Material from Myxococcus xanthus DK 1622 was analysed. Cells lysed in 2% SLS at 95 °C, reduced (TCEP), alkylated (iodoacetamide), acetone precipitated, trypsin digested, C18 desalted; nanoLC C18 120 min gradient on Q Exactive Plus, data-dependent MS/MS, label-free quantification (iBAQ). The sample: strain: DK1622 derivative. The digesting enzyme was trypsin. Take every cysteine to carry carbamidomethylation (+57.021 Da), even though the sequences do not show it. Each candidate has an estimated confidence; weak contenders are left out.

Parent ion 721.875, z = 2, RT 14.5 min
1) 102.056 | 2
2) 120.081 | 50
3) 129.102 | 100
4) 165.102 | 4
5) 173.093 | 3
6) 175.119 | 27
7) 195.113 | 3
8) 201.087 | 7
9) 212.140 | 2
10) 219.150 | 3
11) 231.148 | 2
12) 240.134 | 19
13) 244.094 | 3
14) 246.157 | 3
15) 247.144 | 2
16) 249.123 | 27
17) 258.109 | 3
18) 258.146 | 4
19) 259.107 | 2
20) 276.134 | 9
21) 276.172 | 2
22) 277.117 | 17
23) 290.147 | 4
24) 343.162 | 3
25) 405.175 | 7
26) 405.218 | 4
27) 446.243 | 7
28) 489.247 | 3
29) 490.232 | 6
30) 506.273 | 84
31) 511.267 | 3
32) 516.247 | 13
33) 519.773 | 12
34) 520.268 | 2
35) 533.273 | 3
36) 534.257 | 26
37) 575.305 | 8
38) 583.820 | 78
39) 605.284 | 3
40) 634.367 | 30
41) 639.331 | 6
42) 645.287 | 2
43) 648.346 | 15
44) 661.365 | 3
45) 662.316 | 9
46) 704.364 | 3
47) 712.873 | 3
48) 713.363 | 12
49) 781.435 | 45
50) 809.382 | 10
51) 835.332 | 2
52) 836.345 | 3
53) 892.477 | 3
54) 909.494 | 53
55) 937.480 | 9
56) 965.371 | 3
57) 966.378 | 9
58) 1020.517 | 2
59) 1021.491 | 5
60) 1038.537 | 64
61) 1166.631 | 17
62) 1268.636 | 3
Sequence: FEKEQFKPYAR - very high
Molecular formula: C68H99N17O18
Explained intensity: 79%
Bonds covered: 9 of 10
Ion assignments: 175.119 -> y1 | 246.157 -> y2 | 506.273 -> y4 | 634.367 -> y5 | 781.435 -> y6 | 909.494 -> y7 | 1038.537 -> y8 | 519.773 -> y8²⁺ | 1166.631 -> y9 | 583.820 -> y9²⁺ | 648.346 -> y10²⁺ | 277.117 -> b2 | 405.218 -> b3 | 534.257 -> b4 | 662.316 -> b5 | 809.382 -> b6 | 937.480 -> b7 | 1268.636 -> b10 | 489.247 -> y4-NH3 | 892.477 -> y7-NH3 | 1020.517 -> y8-H2O | 575.305 -> y9-NH3²⁺ | 639.331 -> y10-H2O²⁺ | 259.107 -> b2-H2O | 516.247 -> b4-H2O | 645.287 -> b5-NH3 | 249.123 -> a2 | 712.873 -> precursor-H2O²⁺ | 713.363 -> precursor-NH3²⁺ | 240.134 -> internal EK-H2O | 258.109 -> internal EQ | 258.146 -> internal EK | 276.134 -> internal QF | 276.172 -> internal FK | 405.175 -> internal EQF | 533.273 -> internal KEQF | 102.056 -> immonium E | 120.081 -> immonium F